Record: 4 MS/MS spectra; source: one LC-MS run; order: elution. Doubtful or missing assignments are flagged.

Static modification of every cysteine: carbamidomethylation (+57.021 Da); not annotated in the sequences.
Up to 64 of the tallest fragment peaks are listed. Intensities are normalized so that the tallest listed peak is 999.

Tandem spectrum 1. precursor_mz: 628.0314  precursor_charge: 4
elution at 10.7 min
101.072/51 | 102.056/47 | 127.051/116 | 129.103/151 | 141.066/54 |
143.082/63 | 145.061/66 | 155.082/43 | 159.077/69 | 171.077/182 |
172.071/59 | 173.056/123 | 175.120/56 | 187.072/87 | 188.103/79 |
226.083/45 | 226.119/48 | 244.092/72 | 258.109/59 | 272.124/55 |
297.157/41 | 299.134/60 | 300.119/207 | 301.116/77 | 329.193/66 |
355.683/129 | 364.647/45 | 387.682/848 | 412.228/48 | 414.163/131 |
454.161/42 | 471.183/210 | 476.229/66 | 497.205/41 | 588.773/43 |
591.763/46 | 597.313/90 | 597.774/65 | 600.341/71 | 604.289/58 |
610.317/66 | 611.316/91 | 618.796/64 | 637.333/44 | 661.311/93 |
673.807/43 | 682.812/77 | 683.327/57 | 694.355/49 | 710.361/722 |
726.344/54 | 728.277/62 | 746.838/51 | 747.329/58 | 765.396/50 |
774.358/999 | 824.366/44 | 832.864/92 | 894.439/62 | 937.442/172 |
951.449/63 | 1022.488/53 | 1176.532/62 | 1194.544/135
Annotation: 175.120: y1 +R, 329.193: y3 +GP, 476.229: y4 +M(ox), 604.289: y5 +Q, 661.311: y6 +G, 774.358: y7 +P(ox), 387.682: y7++, 173.056: b2 +GD, 244.092: b3 +A, 301.116: b4 +G, 937.442: b11, 1194.544: b14 +P(ox)GS, 597.774: b14++, 682.812: b16++ +P(ox)G, 747.329: b17++ +E, 832.864: b19++ +NG, 597.313: y6-CH4SO, 710.361: y7-CH4SO, 355.683: y7-CH4SO++, 226.083: b3-H2O, 1176.532: b14-H2O, 588.773: b14-H2O++, 673.807: b16-H2O++, 145.061: a2, 143.082: int P(ox)G-CO, 155.082: int GP, 159.077: int DA-CO, 171.077: int P(ox)G, 172.071: int NG, 187.072: int DA, 226.119: int AGP, 258.109: int P(ox)GS, 297.157: int AGPA, 299.134: int P(ox)GQ, 300.119: int GEP(ox), 414.163: int P(ox)GEN, 471.183: int P(ox)GENG, 101.072: Q immonium, 102.056: E immonium
Possible peptides:
* GDAGPAGPKGEP(ox)GSP(ox)GENGAP(ox)GQM(ox)GPR (confidence 65%)

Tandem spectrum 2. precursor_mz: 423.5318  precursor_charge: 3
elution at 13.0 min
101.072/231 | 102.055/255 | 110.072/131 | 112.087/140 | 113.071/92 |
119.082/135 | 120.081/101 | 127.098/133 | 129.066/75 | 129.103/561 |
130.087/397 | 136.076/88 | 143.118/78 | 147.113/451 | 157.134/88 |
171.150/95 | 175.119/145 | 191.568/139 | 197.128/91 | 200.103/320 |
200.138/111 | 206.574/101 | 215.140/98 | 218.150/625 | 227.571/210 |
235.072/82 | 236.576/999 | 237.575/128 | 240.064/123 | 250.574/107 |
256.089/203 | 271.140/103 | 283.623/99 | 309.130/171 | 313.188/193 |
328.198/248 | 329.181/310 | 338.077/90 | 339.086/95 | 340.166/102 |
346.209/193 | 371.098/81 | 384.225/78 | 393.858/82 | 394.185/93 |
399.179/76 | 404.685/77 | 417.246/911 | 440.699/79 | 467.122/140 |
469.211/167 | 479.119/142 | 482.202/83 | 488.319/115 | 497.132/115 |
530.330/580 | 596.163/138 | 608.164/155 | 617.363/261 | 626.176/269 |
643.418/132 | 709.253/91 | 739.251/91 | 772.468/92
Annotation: 147.113: y1 +K, 218.150: y2 +A, 346.209: y3 +Q, 417.246: y4 +A, 530.330: y5 +L, 643.418: y6 +I, 497.132: b4, 626.176: b5 +E, 739.251: b6 +I, 129.103: y1-H2O, 130.087: y1-NH3, 200.138: y2-H2O, 328.198: y3-H2O, 329.181: y3-NH3, 479.119: b4-H2O, 240.064: b4-H2O++, 608.164: b5-H2O, 271.140: int AQA, 313.188: int LAQ, 384.225: int LAQA, 101.072: Q immonium, 102.055: E immonium, 112.087: R-NH3 immonium
Possible peptides:
* ASREEILAQAK with an iron(III) ion in place of three protons (+52.911 Da); the site is not settled (confidence 90%)

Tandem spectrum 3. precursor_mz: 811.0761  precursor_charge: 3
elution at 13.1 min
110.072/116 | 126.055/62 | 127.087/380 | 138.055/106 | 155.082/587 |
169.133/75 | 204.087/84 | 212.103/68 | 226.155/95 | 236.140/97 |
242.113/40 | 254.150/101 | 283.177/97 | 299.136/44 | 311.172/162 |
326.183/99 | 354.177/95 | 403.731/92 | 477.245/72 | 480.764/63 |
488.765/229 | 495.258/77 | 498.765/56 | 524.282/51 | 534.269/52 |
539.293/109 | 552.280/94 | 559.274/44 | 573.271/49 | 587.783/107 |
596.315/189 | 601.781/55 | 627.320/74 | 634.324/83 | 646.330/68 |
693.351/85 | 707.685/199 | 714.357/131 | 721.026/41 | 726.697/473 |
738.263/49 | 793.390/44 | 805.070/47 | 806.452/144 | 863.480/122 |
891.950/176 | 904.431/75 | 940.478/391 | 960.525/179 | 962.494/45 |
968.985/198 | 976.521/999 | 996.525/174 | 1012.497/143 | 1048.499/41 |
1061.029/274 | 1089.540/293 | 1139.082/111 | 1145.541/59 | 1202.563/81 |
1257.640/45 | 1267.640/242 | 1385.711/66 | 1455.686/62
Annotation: 155.082: b2 +GP, 254.150: b3 +V, 311.172: b4 +G, 495.258: b6 +PS, 552.280: b7 +G, 236.140: b3-H2O, 477.245: b6-H2O, 534.269: b7-H2O, 127.087: a2, 226.155: a3, 283.177: a4, 524.282: a7, 242.113: int GPS, 299.136: int GPSG, 110.072: H immonium
Possible peptides:
* GPVGPSGPPGKDGTSGHPGPIGPPGPR as its M+2 isotope (confidence 60%)

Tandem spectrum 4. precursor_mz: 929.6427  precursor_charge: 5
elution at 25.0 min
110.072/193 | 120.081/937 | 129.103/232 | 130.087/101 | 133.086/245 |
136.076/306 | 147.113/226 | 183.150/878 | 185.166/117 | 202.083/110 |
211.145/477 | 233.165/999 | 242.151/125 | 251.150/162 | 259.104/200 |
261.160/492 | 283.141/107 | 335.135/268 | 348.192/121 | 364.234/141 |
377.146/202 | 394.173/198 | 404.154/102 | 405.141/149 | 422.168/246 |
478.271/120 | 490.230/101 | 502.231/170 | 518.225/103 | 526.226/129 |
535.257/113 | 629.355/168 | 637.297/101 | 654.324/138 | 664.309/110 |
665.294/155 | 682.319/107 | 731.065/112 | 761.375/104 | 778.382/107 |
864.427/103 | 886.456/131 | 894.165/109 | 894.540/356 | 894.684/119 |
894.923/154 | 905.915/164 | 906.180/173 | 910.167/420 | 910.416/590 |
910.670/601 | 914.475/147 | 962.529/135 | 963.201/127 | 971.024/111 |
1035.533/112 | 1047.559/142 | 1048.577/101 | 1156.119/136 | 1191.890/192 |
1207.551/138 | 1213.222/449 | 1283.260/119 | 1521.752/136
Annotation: 147.113: y1 +K, 478.271: y4 +SML, 962.529: y8, 1521.752: y13, 761.375: y13++, 886.456: y15++ +HI, 1213.222: y31+++, 1283.260: y33+++ +PI, 261.160: b2 +FL, 348.192: b3 +S, 682.319: b6 +NGY, 129.103: y1-H2O, 130.087: y1-NH3, 502.231: b5-NH3, 664.309: b6-H2O, 665.294: b6-NH3, 778.382: b7-NH3, 233.165: a2, 654.324: a6, 259.104: int SNG, 335.135: int NGY, 377.146: int DNF, 422.168: int SNGY, 110.072: H immonium, 120.081: F immonium, 136.076: Y immonium
Possible peptides:
* FLSNGYIPIP(ox)GQQDKDNFQETMEAMHIMGFSHEEILSMLK as its M+2 isotope (confidence 70%)
* FLSNGYIPIPGQQDKDNFQETM(ox)EAMHIMGFSHEEILSMLK as its M+2 isotope (confidence 10%)
* FLSNGYIPIPGQQDKDNFQETMEAM(ox)HIMGFSHEEILSMLK as its M+2 isotope (confidence 5%)
These differ only in where the modification sits.

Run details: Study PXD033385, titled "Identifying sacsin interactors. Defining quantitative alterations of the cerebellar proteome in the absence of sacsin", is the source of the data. The study's record names Homo sapiens and Mus musculus. Sample conditions: strain: SH-SY5Y; material: SH-SY5Y cells differentiated into neurons; genotype: wild type; treatment: anti-sacsin immunoprecipitation; extract: sacsin immunoprecipitation eluate; method: Q Exactive HF. Enzyme: trypsin. Dissociation method: HCD.